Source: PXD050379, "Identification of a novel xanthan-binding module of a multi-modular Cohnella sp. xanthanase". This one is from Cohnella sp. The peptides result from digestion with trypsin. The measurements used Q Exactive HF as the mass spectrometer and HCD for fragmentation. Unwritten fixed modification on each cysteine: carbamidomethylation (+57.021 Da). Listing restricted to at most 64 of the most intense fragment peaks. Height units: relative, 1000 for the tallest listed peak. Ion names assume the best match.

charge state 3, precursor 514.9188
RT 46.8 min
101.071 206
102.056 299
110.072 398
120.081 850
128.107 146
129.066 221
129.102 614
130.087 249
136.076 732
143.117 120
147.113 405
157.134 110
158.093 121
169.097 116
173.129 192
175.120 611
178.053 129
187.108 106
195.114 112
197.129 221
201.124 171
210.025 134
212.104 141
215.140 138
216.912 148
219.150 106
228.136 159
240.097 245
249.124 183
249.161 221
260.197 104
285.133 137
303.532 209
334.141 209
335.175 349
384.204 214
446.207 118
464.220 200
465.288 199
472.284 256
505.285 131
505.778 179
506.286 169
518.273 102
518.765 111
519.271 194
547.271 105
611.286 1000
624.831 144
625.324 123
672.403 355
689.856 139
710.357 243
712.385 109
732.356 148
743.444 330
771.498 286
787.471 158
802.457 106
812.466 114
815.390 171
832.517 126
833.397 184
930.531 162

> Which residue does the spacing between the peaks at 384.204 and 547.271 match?
The distance between the peaks is 163.067, which fits the residue mass of tyrosine (Y), 163.063.

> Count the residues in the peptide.
13 residues in total.

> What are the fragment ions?
101.071 immonium Q | 102.056 immonium E | 110.072 immonium H | 120.081 immonium F | 129.102 y1-18 | 130.087 y1-17 | 136.076 immonium Y | 147.113 y1 | 219.150 a2 | 334.141 int FEG | 335.175 y3 | 384.204 b3 | 446.207 y4-18 | 464.220 y4 | 519.271 a4 | 547.271 b4 | 611.286 y5 | 710.357 y6 | 732.356 b6 | 815.390 b7-18 | 833.397 b7

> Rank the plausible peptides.
VFHYGQTVFEGMK (99%)

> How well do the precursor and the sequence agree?
The expected m/z is 514.9185, making the error +0.6 ppm.